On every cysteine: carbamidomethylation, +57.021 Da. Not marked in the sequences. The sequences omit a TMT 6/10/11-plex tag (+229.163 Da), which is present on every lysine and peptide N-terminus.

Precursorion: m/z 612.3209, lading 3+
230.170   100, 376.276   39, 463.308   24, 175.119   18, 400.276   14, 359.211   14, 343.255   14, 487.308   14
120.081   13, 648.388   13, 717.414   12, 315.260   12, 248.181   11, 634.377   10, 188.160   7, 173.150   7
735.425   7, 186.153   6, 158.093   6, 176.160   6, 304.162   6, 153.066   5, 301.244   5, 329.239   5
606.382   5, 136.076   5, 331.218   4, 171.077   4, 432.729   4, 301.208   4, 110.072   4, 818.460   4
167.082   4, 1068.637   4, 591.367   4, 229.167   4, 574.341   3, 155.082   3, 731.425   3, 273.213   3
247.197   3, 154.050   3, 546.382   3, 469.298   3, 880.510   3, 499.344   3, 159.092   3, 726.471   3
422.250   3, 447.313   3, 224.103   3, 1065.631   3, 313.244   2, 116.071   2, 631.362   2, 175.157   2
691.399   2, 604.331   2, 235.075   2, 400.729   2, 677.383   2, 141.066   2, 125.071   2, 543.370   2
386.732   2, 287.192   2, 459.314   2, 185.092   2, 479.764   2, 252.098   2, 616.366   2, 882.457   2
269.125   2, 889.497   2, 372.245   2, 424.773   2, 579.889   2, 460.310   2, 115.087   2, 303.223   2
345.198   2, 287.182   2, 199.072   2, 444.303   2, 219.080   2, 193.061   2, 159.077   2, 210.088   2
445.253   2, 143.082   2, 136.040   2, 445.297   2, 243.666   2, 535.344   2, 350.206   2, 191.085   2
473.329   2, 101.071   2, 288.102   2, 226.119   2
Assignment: IGSFTM(+15.99)ASM(+15.99)GQSK
Conf.: 99%
Modifications: oxidation on M6 and oxidation on M9
Calculated mass: 1833.9371 Da
Precursor mass error: +2.1 ppm
Intensity explained: 56%
Bond coverage: 10 of 12
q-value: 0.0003
Protein: magnesium chelatase (EMIHUDRAFT_309350, R1F8J6)
Protein's organism: Emiliania huxleyi
Neutral mass: 1833.941 Da
Order not shown by the fragments: A7-M9
Labelled peaks: 101.071 (immonium Q), 120.081 (immonium F), 230.170 (tag ion), 287.182 (y3-H2O++), 315.260 (a1), 343.255 (b1), 376.276 (y1), 400.276 (b2), 432.729 (y6-H2O++), 445.297 (y2-H2O), 459.314 (a3), 463.308 (y2), 469.298 (b3-H2O), 487.308 (b3), 574.341 (y3-NH3), 591.367 (y3), 606.382 (a4), 616.366 (b4-H2O), 631.362 (y4-NH3), 634.377 (b4), 648.388 (y4), 717.414 (b5-H2O), 731.425 (y5-CH4SO), 735.425 (b5), 818.460 (y6-CH4SO), 882.457 (b6), 889.497 (y7-CH4SO)

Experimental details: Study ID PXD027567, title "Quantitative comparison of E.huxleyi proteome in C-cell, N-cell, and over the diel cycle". The sample under study is from Emiliania huxleyi. Proteolysis: trypsin. Mass spectrometer: Q Exactive HF. Fragmentation method: HCD.